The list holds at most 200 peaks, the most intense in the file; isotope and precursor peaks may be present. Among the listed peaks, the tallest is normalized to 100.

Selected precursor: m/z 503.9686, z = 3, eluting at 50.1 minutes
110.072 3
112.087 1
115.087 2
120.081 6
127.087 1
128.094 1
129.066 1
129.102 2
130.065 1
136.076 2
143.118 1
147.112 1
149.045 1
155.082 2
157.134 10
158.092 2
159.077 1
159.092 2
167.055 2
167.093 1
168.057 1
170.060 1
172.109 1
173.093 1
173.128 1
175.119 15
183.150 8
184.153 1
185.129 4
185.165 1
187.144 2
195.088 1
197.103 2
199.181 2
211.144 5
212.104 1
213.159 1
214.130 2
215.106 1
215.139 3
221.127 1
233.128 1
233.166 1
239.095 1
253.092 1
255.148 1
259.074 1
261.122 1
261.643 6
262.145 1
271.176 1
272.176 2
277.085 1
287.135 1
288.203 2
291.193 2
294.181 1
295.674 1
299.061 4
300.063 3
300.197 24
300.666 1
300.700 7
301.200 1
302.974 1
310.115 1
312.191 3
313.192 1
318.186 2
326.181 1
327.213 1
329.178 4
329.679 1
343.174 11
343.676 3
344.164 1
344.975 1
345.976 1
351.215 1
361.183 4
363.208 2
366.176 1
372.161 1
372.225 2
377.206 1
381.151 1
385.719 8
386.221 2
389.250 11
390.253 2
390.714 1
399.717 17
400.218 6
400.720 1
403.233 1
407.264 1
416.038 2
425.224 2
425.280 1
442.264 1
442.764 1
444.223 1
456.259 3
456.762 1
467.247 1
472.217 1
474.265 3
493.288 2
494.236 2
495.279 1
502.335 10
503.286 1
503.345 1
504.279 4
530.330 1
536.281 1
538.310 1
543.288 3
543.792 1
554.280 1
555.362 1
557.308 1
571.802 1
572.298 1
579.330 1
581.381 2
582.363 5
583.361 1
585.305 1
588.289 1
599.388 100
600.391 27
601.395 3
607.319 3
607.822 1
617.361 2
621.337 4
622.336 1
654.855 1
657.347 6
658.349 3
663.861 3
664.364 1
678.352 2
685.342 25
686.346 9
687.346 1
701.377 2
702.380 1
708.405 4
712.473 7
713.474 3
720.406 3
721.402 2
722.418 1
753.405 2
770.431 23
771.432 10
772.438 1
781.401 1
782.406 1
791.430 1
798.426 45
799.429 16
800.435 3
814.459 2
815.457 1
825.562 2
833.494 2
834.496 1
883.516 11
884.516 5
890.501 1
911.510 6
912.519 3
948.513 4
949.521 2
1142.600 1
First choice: GRPGGPYLIPLTLR (prob. 0.99)
Modified residues: none
Calculated monoisotopic mass: 1508.8827 Da
Intensity explained: 74%
Bonds covered: 10 of 13
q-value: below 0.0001
Source protein: Uncharacterized protein (FRAAL6286, Q0RCB8)
Interpreted peaks: [(175.119, "y1"), (288.203, "y2"), (389.250, "y3"), (502.335, "y4"), (599.388, "y5"), (300.197, "y5 2+"), (712.473, "y6"), (825.562, "y7"), (214.130, "b2"), (425.224, "b5"), (261.643, "b6 2+"), (685.342, "b7"), (343.174, "b7 2+"), (798.426, "b8"), (399.717, "b8 2+"), (911.510, "b9"), (456.259, "b9 2+"), (158.092, "y1-NH3"), (271.176, "y2-NH3"), (372.225, "y3-NH3"), (581.381, "y5-H2O"), (582.363, "y5-NH3"), (291.193, "y5-H2O 2+"), (197.103, "b2-NH3"), (781.401, "b8-NH3"), (390.714, "b8-H2O 2+"), (657.347, "a7"), (770.431, "a8"), (883.516, "a9"), (127.087, "internal-PG-CO"), (155.082, "internal-PG"), (183.150, "internal-IP-CO"), (187.144, "internal-LT-CO"), (211.144, "internal-IP"), (212.104, "internal-PGG"), (215.139, "internal-LT"), (233.128, "internal-PY-CO"), (261.122, "internal-PY"), (294.181, "internal-PLT-H2O"), (312.191, "internal-PLT"), (472.217, "internal-PGGPY"), (585.305, "internal-PGGPYL"), (112.087, "immonium R-NH3"), (136.076, "immonium Y"), (184.153, "internal-IP-CO iso1"), (262.145, "b6 2+ iso1"), (300.700, "y5 2+ iso1"), (301.200, "y5 2+ iso2"), (313.192, "internal-PLT iso1"), (343.676, "b7 2+ iso1"), (390.253, "y3 iso1"), (400.218, "b8 2+ iso1"), (400.720, "b8 2+ iso2"), (456.762, "b9 2+ iso1"), (600.391, "y5 iso1"), (601.395, "y5 iso2"), (658.349, "a7 iso1"), (686.346, "b7 iso1"), (687.346, "b7 iso2"), (713.474, "y6 iso1"), (771.432, "a8 iso1"), (772.438, "a8 iso2"), (799.429, "b8 iso1"), (800.435, "b8 iso2"), (884.516, "a9 iso1"), (912.519, "b9 iso1")]
Looks chimeric with: AILAGHDIVFLGER, charge 3, m/z 504.28; its peaks: b2 185.129, y3 361.183, y4 474.265, y5 621.337, b7 678.352, y6 720.406, y7 833.494, y8 948.513, y10 1142.600

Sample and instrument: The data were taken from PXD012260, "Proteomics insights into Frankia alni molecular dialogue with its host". Taxon: Frankia alni ACN14a. Recorded for this sample: strain: ACN14a. Peptides were generated by digestion with trypsin. Note that the instrument was Q Exactive.